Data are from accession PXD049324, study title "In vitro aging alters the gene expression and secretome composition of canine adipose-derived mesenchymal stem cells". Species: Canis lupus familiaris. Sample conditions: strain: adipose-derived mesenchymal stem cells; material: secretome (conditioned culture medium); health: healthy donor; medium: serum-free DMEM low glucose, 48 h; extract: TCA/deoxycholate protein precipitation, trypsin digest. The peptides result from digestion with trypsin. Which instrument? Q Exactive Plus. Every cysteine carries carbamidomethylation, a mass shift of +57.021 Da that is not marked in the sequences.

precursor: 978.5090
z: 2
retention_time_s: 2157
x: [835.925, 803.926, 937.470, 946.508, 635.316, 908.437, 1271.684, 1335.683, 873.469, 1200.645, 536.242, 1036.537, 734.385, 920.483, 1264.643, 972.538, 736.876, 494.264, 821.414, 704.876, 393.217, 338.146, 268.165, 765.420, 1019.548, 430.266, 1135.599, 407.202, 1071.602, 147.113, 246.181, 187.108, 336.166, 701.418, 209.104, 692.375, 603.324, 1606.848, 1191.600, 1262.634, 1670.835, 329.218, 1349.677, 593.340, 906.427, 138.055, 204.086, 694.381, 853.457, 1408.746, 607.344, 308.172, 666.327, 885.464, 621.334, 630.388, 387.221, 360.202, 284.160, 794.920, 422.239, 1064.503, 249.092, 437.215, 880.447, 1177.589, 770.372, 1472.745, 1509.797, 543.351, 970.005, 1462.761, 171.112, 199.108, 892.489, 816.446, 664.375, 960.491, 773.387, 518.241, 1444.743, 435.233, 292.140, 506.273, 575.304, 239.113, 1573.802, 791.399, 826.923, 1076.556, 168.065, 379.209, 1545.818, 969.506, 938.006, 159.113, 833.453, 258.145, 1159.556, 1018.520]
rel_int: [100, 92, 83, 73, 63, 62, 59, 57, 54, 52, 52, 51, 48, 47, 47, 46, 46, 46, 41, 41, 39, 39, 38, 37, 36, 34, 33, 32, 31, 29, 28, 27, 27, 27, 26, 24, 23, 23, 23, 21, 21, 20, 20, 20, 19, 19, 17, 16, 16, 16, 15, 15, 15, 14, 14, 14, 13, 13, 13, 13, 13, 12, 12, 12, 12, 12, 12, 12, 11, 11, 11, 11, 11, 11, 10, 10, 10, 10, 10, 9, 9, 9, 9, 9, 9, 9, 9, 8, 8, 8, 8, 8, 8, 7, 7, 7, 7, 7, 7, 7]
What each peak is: y1 +K (147.113); y2 +V (246.181); y3 +M[+15.9949] (393.217); y4 +T (494.264); y5 +L (607.344); y6 +S (694.381); y7 +A (765.420); y8 +D (880.447); y9 +G (937.470); y10 +V (1036.537); y11 +V (1135.599); y12 +E (1264.643); y13 +A (1335.683); y14 +H (1472.745); y14²⁺ (736.876); y15 +T (1573.802); y16 +P (1670.835); y16²⁺ (835.925); y17²⁺ +V (885.464); b2 +VS (187.108); b6 (621.334); b7 +A (692.375); b8 +E (821.414); b9 +V (920.483); b10 +V (1019.548); b12 +GD (1191.600); b13 +A (1262.634); b14 +S (1349.677); b15 +L (1462.761); y3-CH4SO (329.218); y4-CH4SO (430.266); y5-CH4SO (543.351); y7-CH4SO (701.418); y8-CH4SO (816.446); y9-CH4SO (873.469); y10-CH4SO (972.538); y10-H2O (1018.520); y11-CH4SO (1071.602); y12-CH4SO (1200.645); y13-CH4SO (1271.684); y14-CH4SO (1408.746); y14-CH4SO²⁺ (704.876); y15-CH4SO (1509.797); y16-CH4SO (1606.848); y16-CH4SO²⁺ (803.926); y16-H2O²⁺ (826.923); y17-CH4SO²⁺ (853.457); b3-H2O (268.165); b6-H2O (603.324); b14-H2O²⁺ (666.327); b15-H2O (1444.743); b16-H2O²⁺ (773.387); a2 (159.113); a6 (593.340); a7 (664.375); a9 (892.489); prec-CH4SO²⁺ (946.508); prec-H2O²⁺ (969.506); prec-NH3²⁺ (970.005); PT-CO internal (171.112); PT internal (199.108); HA internal (209.104); TH internal (239.113); TM[+15.9949] internal (249.092); SVP internal (284.160); PTH internal (336.166); HAE internal (338.146); PTHA internal (407.202); VPTH internal (435.233); HAEV internal (437.215); PTHAE internal (536.242); PTHAEV internal (635.316)
Possible identities:
- VSVPTHAEVVGDASLTM[+15.9949]VK (confident)
Calculated monoisotopic mass: 1955.0034 Da; Precursor mass error: +0.0 ppm; Bonds covered: 17 of 18; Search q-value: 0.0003; Source protein: Versican core protein (VCAN, A0A8P0NAS1); Order not fixed by the main ion series: V1-S2